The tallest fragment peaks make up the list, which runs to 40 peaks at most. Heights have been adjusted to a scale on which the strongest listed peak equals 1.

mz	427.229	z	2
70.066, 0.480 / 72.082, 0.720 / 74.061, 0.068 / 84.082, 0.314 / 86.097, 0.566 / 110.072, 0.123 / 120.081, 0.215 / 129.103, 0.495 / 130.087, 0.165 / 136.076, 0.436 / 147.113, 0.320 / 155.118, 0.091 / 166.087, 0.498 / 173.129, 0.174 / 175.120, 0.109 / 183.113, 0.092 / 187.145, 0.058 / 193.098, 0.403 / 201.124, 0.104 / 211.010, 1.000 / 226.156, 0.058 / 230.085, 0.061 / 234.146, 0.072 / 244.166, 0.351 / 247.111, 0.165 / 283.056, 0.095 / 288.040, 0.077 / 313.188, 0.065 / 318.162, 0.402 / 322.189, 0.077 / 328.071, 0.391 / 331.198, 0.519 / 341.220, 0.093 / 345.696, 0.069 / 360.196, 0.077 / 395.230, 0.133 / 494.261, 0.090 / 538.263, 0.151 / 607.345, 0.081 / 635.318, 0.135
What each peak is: 147.11 -> y1 +K; 234.15 -> y2 +S; 331.20 -> y3 +P; 494.26 -> y4 +Y; 607.35 -> y5 +L; 247.11 -> b2 +VM(+15.99); 360.20 -> b3 +L; 129.10 -> y1-H2O; 130.09 -> y1-NH3; 313.19 -> y3-H2O; 183.11 -> b2-CH4SO; 395.23 -> p-CH4SO++; 70.07 -> immonium P; 72.08 -> immonium V; 84.08 -> immonium K-NH3; 86.10 -> immonium L/I; 136.08 -> immonium Y
Leading candidate: VM(+15.99)LYPSK - 0.99
Mods: oxidation on M2; Formula: C39H64N8O11S; Bonds covered: 5 of 6; Neutral mass: 852.443 Da; Residues the ladder does not order: V1-M2

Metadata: The sample analysed here came from Ectocarpus siliculosus. Sample conditions: strain: Ec32; material: histones from isolated nuclei; extract: acid-extracted histones, SDS-PAGE gel band, protease digest. Digestion of the proteins employed trypsin. Peptides were fragmented with HCD and the spectra were recorded on Q Exactive HF-X.